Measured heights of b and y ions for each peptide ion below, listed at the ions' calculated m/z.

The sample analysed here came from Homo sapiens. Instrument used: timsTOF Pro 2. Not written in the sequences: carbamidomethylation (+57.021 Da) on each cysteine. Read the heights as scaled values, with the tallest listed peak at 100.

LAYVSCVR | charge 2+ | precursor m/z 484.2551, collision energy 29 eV
274.187	24	y2
348.192	13	b3
434.218	24	y3
521.250	100	y4
620.318	48	y5
783.382	34	y6
854.419	7	y7

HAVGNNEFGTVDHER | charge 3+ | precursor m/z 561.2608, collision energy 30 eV
278.627	100	y4++
308.172	56	b3
365.193	54	b4
378.685	29	y6++
407.196	65	y7++
441.220	35	y3
479.236	68	b5
480.730	76	y8++
514.233	15	b10++
556.247	29	y4
593.279	87	b6
602.273	49	y10++
655.316	64	y5
722.322	28	b7
756.363	32	y6
813.385	62	y7
869.390	73	b8
960.453	73	y8
1027.459	28	b10

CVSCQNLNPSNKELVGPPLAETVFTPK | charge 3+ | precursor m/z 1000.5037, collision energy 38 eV
244.166	15	y2
260.106	30	b2
345.213	29	y3
347.138	31	b3
492.282	29	y4
551.811	37	y10++
600.337	100	y11++
628.848	45	y12++
678.382	49	y13++
692.398	14	y6
701.814	19	b12++
749.271	24	b6
766.335	33	b13++
821.440	34	y7
822.877	27	b14++
862.355	29	b7
872.411	68	b15++
892.477	14	y8
900.922	58	b16++
949.448	14	b17++
976.398	24	b8
1005.562	6	y9
1012.557	34	y19++
1069.578	18	y20++
1073.450	37	b9
1102.614	27	y10
1183.142	28	y22++
1199.667	32	y11
1205.080	7	b22++
1256.688	30	y12
1274.525	48	b11
1327.186	20	y24++
1355.757	13	y13
1370.702	16	y25++
1378.673	22	b25++
1597.884	14	y15
1644.747	35	b14

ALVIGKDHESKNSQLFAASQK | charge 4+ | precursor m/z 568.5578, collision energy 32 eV
326.177	73	y6++
504.278	57	y5
525.783	57	b10++
547.285	23	y10++
651.346	75	y6
719.370	52	y13++
764.430	100	y7
892.489	82	y8

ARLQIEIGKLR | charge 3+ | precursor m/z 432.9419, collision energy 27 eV
228.146	7	b2
235.148	35	b4++
288.203	23	y2
293.705	26	y5++
341.230	16	b3
416.298	56	y3
469.288	100	b4
473.319	81	y4
582.372	63	b5
586.404	90	y5
613.391	41	y10++
711.415	27	b6
715.446	56	y6
824.499	7	b7
828.530	10	y7
881.520	46	b8

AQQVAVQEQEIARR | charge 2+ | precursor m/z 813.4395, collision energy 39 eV
328.162	94	b3
427.230	75	b4
498.267	39	b5
515.341	69	y4
597.336	49	b6
725.394	20	b7
772.442	76	y6
854.437	75	b8
901.485	47	y7
1029.544	86	y8
1128.612	71	y9
1199.649	100	y10
1451.760	24	b13

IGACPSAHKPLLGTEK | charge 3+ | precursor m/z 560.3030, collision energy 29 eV
276.155	6	y2
377.203	28	y3
379.226	13	y7++
397.684	11	b8++
402.181	25	b4
434.225	6	y4
511.803	7	y9++
547.309	14	y5
547.322	5	y10++
590.838	13	y11++
639.364	100	y12++
651.853	13	b13++
660.393	11	y6
719.380	26	y13++
754.898	21	y14++
757.445	29	y7
783.409	44	y15++
885.540	14	y8
1019.509	13	b10
1132.593	14	b11
1180.668	5	y11
1277.721	7	y12

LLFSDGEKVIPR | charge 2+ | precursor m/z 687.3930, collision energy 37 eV
227.175	100	b2
385.256	15	y3
461.276	15	b4
484.324	57	y4
576.303	13	b5
612.419	65	y5
798.483	77	y7
913.510	40	y8
989.530	57	b9
1000.542	16	y9
1147.611	44	y10
1260.695	37	y11

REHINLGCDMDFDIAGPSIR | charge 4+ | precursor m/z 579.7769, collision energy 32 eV
175.119	67	y1
286.151	28	b2
288.203	33	y2
382.214	43	b6++
410.725	39	b7++
423.210	63	b3
472.288	100	y4
529.309	54	y5
536.294	31	b4
548.254	52	b9++
600.346	99	y6
611.300	41	y11++
613.774	29	b10++
650.337	30	b5
671.287	84	b11++
713.430	23	y7
763.421	25	b6
802.335	45	b13++
820.442	54	b7
828.457	34	y8
980.473	25	b8
1080.496	32	y19++
1095.500	31	b9

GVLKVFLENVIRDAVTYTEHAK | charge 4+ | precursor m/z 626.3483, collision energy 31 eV
270.181	52	b3
355.209	27	y3
374.685	63	y6++
398.276	100	b4
474.743	67	y8++
484.251	12	y4
497.345	13	b5
585.299	66	y5
644.413	51	b6
702.367	31	y12++
742.435	24	b13++
748.362	87	y6
751.902	42	y13++
757.497	28	b7
777.954	72	b14++
808.923	34	y14++
849.410	33	y7
873.444	45	y15++
886.540	30	b8
948.479	29	y8
1000.583	60	b9
1134.543	52	y10

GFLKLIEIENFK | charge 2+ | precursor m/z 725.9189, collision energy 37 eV
294.181	37	y2
318.181	8	b3
408.224	21	y3
446.276	32	b4
537.267	52	y4
559.360	32	b5
650.351	34	y5
672.444	11	b6
779.393	17	y6
801.487	8	b7
892.477	35	y7
914.571	25	b8
1005.562	100	y8
1043.614	34	b9
1133.656	23	y9
1157.656	35	b10
1246.741	19	y10
1304.725	20	b11

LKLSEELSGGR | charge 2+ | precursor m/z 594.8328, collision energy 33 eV
242.186	29	b2
289.162	15	y3
355.270	29	b3
489.278	58	y5
618.321	32	y6
700.388	63	b6
747.363	50	y7
834.395	74	y8
947.479	100	y9